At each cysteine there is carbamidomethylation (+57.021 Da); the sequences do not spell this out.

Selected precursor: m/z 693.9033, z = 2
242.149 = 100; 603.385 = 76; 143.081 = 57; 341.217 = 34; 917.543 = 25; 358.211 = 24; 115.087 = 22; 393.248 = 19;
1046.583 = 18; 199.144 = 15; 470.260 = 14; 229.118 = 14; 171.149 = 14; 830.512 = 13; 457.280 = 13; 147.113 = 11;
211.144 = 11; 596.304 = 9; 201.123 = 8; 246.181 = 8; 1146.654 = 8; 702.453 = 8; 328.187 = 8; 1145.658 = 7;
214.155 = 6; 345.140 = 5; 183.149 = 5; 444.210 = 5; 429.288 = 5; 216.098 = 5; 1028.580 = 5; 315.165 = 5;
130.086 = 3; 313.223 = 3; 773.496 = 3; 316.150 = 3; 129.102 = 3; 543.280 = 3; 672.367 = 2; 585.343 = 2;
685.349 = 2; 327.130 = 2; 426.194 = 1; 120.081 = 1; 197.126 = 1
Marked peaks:
| m/z | ion |
|---|---|
| 115.087 | a1+ |
| 120.081 | Imm-F |
| 129.102 | y1-H2O+ |
| 130.086 | y1-NH3+ |
| 143.081 | b1+ |
| 147.113 | y1+ |
| 171.149 | internal-VV-CO |
| 183.149 | internal-PI-CO |
| 197.126 | internal-VP |
| 199.144 | internal-VV |
| 201.123 | internal-VE-CO |
| 211.144 | internal-PI |
| 214.155 | a2+ |
| 216.098 | internal-SGA |
| 229.118 | internal-VE |
| 242.149 | b2+ |
| 246.181 | y2+ |
| 313.223 | a3+ |
| 315.165 | internal-SGAV |
| 316.150 | internal-VES |
| 328.187 | internal-VVE |
| 341.217 | b3+ |
| 345.140 | internal-ESGA |
| 358.211 | internal-PIF |
| 393.248 | y3+ |
| 457.280 | internal-VPIF |
| 470.260 | b4+ |
| 596.304 | b6-H2O+ |
| 603.385 | y5+ |
| 685.349 | b7+ |
| 702.453 | y6+ |
| 773.496 | y7+ |
| 830.512 | y8+ |
| 917.543 | y9+ |
| 1028.580 | y10-H2O+ |
| 1046.583 | y10+ |
| 1145.658 | y11+ |
| 1146.654 | y11+ iso1 |
Match: (carb)-VVVESGAVPIFVK - 90%
Chemical formula: C65H107N15O18; Intensity explained: 97%; Bond coverage: 11 of 12; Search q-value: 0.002; Stretches of unproven order: P9-I10

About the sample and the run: Enzymatic digestion was performed using trypsin. Instrument of acquisition: Q Exactive.